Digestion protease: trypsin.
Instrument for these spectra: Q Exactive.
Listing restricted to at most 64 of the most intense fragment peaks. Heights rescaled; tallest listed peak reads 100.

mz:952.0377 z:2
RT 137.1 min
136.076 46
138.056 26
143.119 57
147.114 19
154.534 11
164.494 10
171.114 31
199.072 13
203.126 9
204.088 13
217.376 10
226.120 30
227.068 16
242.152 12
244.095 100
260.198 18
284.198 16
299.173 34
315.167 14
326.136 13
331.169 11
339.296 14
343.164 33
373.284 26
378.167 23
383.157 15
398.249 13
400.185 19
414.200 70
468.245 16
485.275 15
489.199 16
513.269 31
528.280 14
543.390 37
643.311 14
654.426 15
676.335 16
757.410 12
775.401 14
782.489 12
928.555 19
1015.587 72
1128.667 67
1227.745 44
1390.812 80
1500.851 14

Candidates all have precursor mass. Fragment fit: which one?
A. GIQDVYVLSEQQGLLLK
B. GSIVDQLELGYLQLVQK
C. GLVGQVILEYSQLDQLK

A, GIQDVYVLSEQQGLLLK. Count the b and y ions that match: 15 for A, 1 for B and 3 for C.

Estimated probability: 99%
Ions assigned:
ion	m/z
Imm-Y	136.076
a(2)	143.119
y(1)	147.114
b(2)	171.114
internal IQ	242.152
internal QD	244.095
y(2)	260.198
internal GLL	284.198
b(3)	299.173
internal QDV	343.164
y(3)	373.284
internal DVY	378.167
b(4)	414.200
a(5)	485.275
b(5)	513.269
y(5)	543.390
y(6)-NH3	654.426
b(6)	676.335
b(7)	775.401
y(7)-NH3	782.489
y(8)	928.555
y(9)	1015.587
y(10)	1128.667
y(11)	1227.745
y(12)	1390.812